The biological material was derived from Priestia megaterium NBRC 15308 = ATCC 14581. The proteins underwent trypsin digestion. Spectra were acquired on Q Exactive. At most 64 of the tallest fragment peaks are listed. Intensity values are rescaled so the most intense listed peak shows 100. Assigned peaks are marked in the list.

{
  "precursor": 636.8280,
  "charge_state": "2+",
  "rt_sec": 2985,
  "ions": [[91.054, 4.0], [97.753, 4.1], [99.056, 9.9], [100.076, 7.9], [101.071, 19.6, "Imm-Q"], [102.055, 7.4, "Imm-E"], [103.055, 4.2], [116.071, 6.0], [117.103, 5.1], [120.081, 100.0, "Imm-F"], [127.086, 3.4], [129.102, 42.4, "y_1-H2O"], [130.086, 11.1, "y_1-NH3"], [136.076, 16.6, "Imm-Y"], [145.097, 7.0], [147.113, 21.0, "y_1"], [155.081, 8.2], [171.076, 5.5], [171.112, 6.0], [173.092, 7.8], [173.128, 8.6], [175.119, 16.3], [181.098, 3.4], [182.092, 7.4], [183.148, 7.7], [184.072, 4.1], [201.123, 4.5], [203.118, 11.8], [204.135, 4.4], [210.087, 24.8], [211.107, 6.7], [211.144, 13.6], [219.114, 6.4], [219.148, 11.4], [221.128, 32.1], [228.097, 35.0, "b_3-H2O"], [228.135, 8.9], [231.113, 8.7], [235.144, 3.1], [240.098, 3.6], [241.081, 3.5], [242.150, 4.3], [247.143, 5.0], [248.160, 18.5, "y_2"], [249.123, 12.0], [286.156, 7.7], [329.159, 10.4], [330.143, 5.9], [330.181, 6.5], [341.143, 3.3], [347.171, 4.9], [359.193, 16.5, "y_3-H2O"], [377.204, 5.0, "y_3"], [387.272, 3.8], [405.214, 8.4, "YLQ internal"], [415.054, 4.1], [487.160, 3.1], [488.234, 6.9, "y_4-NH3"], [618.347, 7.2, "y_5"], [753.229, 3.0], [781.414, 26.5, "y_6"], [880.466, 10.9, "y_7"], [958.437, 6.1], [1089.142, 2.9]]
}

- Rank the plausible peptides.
  GSTFVYLQETK
Confidence: confident